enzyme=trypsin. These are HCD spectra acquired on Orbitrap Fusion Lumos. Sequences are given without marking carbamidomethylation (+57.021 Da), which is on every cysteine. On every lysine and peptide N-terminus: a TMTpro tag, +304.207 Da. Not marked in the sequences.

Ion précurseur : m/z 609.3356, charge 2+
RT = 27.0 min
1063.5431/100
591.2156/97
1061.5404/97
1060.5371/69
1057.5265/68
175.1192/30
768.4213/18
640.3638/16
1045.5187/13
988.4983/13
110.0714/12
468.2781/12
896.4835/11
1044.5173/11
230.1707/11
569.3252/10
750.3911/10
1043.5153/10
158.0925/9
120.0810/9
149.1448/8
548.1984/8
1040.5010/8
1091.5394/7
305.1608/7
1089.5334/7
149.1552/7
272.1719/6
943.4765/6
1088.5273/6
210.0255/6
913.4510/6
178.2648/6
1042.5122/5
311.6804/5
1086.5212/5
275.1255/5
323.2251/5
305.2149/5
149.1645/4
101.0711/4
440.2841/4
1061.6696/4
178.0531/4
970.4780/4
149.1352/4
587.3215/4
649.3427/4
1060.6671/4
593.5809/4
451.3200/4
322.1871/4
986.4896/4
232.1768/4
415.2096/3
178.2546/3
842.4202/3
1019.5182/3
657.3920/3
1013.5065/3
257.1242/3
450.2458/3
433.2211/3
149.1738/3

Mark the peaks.
- y1, 175.12
- y2, 322.19
- y3, 450.25
- y5, 649.34
- y6, 750.39
- b1, 468.28
- b2, 569.33
- b3, 640.36
- b4, 768.42
- b5, 896.48
- y1-NH3, 158.09
- y2-NH3, 305.16
- y3-NH3, 433.22
- a1, 440.28
- immonium Q, 101.07
- immonium F, 120.08
- tag ion, 305.21

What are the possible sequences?
YTAQQFR
Probability: 0.99
Close rivals: none in contention

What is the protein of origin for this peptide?
Mitochondrial import inner membrane translocase subunit Tim17-B (Timm17b, Q9Z0V7), residues 136 to 142.

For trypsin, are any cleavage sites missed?
Missed sites: 0.

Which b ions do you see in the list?
b1, b2, b3, b4 and b5.